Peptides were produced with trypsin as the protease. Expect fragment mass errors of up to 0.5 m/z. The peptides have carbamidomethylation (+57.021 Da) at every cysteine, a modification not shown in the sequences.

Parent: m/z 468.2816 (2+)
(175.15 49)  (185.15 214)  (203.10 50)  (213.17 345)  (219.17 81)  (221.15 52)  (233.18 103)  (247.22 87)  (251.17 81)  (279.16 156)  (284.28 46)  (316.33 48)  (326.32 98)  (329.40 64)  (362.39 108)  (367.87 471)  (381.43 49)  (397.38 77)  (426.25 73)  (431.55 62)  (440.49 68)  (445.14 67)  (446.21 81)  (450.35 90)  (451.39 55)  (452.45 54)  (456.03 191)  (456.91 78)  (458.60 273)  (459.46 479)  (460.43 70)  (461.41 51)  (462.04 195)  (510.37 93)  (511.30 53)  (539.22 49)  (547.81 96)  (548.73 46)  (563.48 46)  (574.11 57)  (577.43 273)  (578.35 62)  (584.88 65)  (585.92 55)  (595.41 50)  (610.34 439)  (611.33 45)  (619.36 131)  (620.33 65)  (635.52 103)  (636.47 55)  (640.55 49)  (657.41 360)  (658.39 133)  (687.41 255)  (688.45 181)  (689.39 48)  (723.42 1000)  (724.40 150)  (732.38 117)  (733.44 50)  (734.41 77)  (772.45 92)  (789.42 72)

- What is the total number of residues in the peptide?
  Residues: 8.

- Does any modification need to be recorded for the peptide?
  No, there is none to report.

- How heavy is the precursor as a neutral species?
  934.549 Da. Working: subtract the proton mass 1.00728 from the m/z, then multiply by 2.

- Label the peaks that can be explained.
  y5: 610.34
y6 +I: 723.42
b2 +VL: 213.17
b3 +I: 326.32
b6 +FTN: 688.45
b7 +T: 789.42
y4-NH3: 446.21
b7-NH3: 772.45
a2: 185.15
y6^2+ or y3: 362.39
prec-H2O^2+: 459.46
y5 iso1: 611.33
b6 iso1: 689.39
y6 iso1: 724.40

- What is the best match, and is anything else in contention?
  VLIFTNTK (95%)

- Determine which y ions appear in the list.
  y5 and y6.